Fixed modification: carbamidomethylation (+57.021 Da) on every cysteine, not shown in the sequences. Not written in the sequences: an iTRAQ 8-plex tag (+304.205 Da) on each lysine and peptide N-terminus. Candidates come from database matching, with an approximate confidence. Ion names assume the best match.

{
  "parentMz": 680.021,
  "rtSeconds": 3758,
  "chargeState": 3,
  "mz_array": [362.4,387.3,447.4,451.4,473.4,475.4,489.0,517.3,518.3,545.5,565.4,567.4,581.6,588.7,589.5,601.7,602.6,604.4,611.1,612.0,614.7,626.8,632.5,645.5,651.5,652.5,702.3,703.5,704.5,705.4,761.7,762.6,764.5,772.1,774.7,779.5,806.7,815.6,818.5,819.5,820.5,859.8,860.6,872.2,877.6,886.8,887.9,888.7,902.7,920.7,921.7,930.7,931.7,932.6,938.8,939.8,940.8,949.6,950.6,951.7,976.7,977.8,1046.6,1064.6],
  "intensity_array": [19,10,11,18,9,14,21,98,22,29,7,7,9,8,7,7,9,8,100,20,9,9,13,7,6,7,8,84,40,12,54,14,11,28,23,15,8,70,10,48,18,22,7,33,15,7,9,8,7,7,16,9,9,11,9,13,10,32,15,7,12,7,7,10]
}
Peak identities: 517.3 -> y4; 632.5 -> y5; 779.5 -> y6; 949.6 -> y8; 1064.6 -> y9; 611.1 -> y10(2+); 362.4 -> b1; 703.5 -> b4; 818.5 -> b5; 545.5 -> b7(2+); 761.7 -> b11(2+); 932.6 -> b14(2+); 1046.6 -> y9-18; 859.8 -> b13-18(2+); 447.4 -> a2; 475.4 -> b2 or y8(2+); 518.3 -> y4 M+1; 704.5 -> b4 M+1; 950.6 -> y8 M+1
Top hit: GIP[+15.9949]DDRDGLFDTIQR - 0.70; or none of these - 0.30
Neutral mass: 2037.041 Da

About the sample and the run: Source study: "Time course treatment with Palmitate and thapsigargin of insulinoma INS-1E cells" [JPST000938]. The sample analysed here came from Rattus rattus. Sample details: material: INS-1E insulinoma cells; strain: INS-1E. The digestion used trypsin. Instrument used: LTQ Orbitrap Velos. Fragmentation used: CID. Fragment masses are of low resolution, good to about 0.5 m/z.